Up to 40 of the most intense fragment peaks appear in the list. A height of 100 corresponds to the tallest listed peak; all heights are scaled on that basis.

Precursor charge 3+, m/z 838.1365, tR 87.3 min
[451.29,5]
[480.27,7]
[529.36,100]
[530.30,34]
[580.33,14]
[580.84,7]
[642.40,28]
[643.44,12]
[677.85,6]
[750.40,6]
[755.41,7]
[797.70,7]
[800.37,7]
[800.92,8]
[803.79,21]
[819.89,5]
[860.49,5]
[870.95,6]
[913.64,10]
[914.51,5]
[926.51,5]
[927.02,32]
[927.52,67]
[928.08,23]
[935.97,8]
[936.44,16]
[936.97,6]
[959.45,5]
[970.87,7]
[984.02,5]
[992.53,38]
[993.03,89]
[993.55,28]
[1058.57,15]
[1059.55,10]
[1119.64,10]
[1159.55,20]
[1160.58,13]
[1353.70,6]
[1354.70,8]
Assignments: 529.36: y5; 642.40: y6 +L; 755.41: y7 +L; 913.64: y9 +GT; 1353.70: y13; 927.52: y18^2; 860.49: b7; 959.45: b8 +V; 1058.57: b9 +V; 1159.55: b10 +T; 580.33: b10^2; 800.37: b14^2; 936.44: b17^2 +GTL; 993.03: b18^2 +L; 819.89: b15-H2O^2; 530.30: y5+i; 643.44: y6+i; 914.51: y9+i; 1059.55: b9+i; 1160.58: b10+i
Proposed peptides:
1. (tmtpro)-GSGPGAEVVTPELTGTLLPGVTR (90%)
Theoretical neutral mass: 2511.3869 Da; Intensity explained: 66%; Bond coverage: 9 of 22; Protein's organism: Streptomyces formicae

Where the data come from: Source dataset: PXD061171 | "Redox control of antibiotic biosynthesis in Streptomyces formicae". The analysed material came from Streptomyces formicae. Sample conditions: material: whole-cell biomass; medium: SFM agar; time: 5 days growth. Proteins were cut into peptides with trypsin. MS instrument: Orbitrap Eclipse | fragmentation: CID. Fragment masses are of low resolution, good to about 0.5 m/z.